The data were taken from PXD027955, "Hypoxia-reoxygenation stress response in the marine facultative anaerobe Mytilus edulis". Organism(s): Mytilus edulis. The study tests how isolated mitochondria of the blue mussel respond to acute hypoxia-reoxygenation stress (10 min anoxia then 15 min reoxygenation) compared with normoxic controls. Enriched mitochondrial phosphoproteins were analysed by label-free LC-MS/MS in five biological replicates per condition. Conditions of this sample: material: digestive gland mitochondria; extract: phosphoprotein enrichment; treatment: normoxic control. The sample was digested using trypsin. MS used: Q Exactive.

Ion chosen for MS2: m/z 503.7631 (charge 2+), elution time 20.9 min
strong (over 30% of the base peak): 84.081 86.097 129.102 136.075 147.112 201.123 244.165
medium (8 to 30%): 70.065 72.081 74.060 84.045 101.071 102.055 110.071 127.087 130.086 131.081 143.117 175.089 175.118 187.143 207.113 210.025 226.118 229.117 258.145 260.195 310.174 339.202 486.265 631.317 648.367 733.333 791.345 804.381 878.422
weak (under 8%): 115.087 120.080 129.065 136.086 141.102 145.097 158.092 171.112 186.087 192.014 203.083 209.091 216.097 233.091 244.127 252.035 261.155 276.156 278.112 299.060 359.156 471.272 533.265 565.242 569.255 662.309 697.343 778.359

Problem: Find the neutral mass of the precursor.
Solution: By the relation M = (m/z − 1.00728) × 2, M is 1005.512 Da.

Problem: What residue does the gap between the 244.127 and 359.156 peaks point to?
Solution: The separation is 115.029, consistent with aspartate (D) at residue mass 115.027.

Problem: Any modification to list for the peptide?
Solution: No modifications to list.

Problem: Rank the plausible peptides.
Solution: KDDPQLYK (prob. 99%)

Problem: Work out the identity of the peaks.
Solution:
70.065: immonium P
84.045: immonium Q-NH3
84.081: immonium K-NH3
86.097: immonium L/I
101.071: immonium Q
129.102: y1-H2O
130.086: y1-NH3
136.075: immonium Y
147.112: y1
226.118: b2-H2O
244.127: b2
310.174: y2
339.202: int(PQL)
359.156: b3
648.367: y5
697.343: b6
878.422: y7

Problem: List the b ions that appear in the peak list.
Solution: b2, b3 and b6.

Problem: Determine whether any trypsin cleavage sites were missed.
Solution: Uncut after K1; total 1.